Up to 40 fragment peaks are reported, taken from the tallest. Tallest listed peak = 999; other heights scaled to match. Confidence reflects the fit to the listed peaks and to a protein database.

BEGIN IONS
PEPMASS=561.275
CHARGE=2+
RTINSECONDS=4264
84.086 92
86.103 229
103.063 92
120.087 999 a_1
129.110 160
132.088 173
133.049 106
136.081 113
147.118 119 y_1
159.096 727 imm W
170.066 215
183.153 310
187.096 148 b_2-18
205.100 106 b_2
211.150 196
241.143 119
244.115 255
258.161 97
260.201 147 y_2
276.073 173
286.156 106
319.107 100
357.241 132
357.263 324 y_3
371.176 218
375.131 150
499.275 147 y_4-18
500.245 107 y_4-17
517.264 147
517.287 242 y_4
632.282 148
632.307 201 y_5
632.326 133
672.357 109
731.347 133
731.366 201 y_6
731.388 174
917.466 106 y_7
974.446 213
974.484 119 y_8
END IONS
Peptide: FGWVDC[Carbamidomethyl]PIK
Estimated probability: 99%
Mods: carbamidomethylation on C6 | Cleavages seen: 8 of 8 | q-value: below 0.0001 | From protein: 1,4-dihydroxy-6-naphtoate synthase (mqnD, A0A2T6VFQ5) | Location: 21-29 | Organism: Helicobacter pylori | Neutral mass: 1120.535 Da

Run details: Conditions of this sample: organism: Helicobacter pylori. Cleaved with trypsin.